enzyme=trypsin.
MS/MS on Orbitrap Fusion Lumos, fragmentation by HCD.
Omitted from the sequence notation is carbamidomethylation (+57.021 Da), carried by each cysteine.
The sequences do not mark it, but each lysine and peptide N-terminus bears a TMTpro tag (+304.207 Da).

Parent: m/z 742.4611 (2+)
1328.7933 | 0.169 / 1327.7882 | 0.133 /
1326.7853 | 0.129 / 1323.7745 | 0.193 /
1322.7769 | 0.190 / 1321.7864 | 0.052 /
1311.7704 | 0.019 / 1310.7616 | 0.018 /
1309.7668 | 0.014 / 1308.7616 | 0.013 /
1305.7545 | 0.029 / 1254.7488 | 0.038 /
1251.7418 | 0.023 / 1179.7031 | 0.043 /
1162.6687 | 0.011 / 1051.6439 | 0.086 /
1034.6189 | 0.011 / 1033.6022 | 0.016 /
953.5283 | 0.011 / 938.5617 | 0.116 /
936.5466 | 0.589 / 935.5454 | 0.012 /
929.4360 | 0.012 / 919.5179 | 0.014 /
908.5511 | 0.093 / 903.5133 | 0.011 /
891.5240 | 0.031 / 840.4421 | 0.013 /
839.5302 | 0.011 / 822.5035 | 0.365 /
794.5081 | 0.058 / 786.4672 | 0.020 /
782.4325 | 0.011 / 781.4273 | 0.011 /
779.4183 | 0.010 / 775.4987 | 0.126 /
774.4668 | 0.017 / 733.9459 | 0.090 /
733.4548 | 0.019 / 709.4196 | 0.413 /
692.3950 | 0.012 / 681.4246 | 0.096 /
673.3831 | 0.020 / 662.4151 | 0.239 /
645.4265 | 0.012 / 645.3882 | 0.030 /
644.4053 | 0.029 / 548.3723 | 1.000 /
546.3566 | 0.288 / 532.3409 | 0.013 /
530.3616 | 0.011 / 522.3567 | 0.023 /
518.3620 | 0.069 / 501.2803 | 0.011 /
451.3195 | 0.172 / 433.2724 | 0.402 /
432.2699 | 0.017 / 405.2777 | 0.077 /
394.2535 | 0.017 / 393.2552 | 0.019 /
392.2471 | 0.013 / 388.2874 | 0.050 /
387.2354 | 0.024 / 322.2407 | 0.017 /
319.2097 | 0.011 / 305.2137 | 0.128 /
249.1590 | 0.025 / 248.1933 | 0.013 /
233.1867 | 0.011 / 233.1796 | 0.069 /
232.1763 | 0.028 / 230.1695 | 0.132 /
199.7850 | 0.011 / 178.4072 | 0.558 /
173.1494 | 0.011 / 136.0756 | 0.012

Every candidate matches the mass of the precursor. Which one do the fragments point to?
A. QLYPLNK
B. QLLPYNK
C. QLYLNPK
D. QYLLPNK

C, sequence QLYLNPK.

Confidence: high
Peak identities: 451.3195 y1 | 548.3723 y2 | 662.4151 y3 | 775.4987 y4 | 938.5617 y5 | 1051.6439 y6 | 433.2724 b1 | 546.3566 b2 | 709.4196 b3 | 822.5035 b4 | 936.5466 b5 | 1033.6022 b6 | 530.3616 y2-H2O | 644.4053 y3-H2O | 645.3882 y3-NH3 | 1034.6189 y6-NH3 | 692.3950 b3-NH3 | 919.5179 b5-NH3 | 405.2777 a1 | 518.3620 a2 | 681.4246 a3 | 794.5081 a4 | 908.5511 a5 | 733.4548 parent-H2O^2+ | 733.9459 parent-NH3^2+ | 136.0756 imm. Y | 305.2137 intact tag
Likely interfering peptide: QVLEEMK, charge 2, m/z 742.94; its peaks: 532.3409 b2 | 645.4265 b3 | 774.4668 b4 | 840.4421 y4 | 903.5133 b5 | 953.5283 y5